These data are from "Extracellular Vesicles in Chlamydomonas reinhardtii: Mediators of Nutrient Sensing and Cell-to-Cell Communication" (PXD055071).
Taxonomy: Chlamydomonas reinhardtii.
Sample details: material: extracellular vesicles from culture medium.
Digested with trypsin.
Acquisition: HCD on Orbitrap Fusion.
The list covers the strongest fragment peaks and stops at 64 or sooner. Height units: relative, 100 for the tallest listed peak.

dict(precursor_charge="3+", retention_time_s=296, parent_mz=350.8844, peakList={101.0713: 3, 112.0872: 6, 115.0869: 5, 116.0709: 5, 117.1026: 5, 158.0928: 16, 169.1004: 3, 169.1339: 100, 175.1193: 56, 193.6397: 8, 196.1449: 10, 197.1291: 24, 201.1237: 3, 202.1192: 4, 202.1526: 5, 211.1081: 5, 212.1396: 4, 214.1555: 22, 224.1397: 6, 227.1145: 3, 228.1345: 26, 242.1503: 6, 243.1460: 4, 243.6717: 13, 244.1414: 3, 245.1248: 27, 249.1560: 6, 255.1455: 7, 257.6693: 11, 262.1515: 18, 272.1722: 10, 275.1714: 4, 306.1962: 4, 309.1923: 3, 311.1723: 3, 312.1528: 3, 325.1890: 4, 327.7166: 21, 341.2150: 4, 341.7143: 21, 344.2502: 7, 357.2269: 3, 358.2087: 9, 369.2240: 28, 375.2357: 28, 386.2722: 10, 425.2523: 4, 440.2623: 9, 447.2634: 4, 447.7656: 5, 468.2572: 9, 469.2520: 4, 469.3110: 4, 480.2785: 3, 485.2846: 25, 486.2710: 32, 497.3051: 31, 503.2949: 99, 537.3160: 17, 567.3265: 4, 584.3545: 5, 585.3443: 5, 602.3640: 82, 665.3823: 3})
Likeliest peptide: [+229.1629]-RQAPPPR (confidence 0.75); [+229.1629]-RQPAPPR (confidence 0.20)
These differ by one swap of neighbours.
Peak identities for the leading candidate: 175.1193 is y1 | 272.1722 is y2 | 369.2240 is y3 | 537.3160 is y5 | 386.2722 is b1 | 193.6397 is b1^2 | 257.6693 is b2^2 | 341.7143 is b4^2 | 158.0928 is y1-17 | 255.1455 is y2-17 | 497.3051 is b2-17 | 249.1560 is b2-17^2 | 101.0713 is immonium Q | 112.0872 is immonium R-17